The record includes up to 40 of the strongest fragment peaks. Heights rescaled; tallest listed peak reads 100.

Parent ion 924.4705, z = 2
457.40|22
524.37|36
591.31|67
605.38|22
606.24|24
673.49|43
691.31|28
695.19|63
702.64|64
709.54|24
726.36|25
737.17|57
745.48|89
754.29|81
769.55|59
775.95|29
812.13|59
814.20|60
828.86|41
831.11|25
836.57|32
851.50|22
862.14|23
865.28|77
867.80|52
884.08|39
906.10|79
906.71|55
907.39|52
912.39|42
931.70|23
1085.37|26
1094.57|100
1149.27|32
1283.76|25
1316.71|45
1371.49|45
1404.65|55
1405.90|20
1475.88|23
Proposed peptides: {"DAAWFYPSPLPAASNIK": 0.90}
Molecular formula: C88H126N20O24 | Explained intensity: 22% | Bonds covered: 5 of 16 | Species: Ceratopteris richardii | Residues the ladder does not order: D1-W4, S8-A12, A13-K17
What each peak is: 1094.57 y11, 1404.65 y13 +FY, 591.31 b5, 754.29 b6 +Y, 851.50 b7 +P, 1316.71 b12, 726.36 a6

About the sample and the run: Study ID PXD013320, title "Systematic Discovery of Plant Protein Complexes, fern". organism=Ceratopteris richardii. For digestion, trypsin was used. Acquisition instrument: Orbitrap Fusion. Fragment tolerance: 0.5 m/z.